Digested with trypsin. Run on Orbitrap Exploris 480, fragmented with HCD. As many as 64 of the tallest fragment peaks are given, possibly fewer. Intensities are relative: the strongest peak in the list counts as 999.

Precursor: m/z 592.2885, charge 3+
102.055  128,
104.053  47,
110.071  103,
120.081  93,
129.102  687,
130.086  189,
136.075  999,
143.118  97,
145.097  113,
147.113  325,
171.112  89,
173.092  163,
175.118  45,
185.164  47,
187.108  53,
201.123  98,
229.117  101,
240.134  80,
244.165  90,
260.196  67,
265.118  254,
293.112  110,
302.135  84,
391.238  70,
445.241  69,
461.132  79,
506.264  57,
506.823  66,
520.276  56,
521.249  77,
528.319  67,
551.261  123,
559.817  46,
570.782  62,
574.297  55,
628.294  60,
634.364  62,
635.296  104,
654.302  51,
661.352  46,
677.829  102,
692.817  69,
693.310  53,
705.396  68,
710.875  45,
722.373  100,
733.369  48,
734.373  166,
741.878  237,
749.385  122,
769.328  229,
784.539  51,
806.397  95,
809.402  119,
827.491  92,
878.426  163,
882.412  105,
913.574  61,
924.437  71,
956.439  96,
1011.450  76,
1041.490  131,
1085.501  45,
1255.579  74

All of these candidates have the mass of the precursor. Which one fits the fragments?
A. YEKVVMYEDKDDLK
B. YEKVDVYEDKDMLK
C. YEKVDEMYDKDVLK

Answer: B
The b and y ion matches total 10 for A, 20 for B and 12 for C.

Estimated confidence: 0.99
Fragment assignments: 102.055: imm. E, 104.053: imm. M, 129.102: y1-H2O+, 130.086: y1-NH3+, 136.075: imm. Y, 147.113: y1+, 260.196: y2+, 265.118: a2+, 293.112: b2+, 391.238: y3+, 506.264: y4+, 520.276: b4+, 521.249: y8++, 570.782: y9++, 628.294: y10++, 634.364: y5+, 635.296: b5+, 677.829: y11++, 692.817: b11++, 733.369: y12-NH3++, 734.373: b6+, 741.878: y12++, 749.385: y6+, 806.397: y13++, 878.426: y7+, 1041.490: y8+, 1255.579: y10+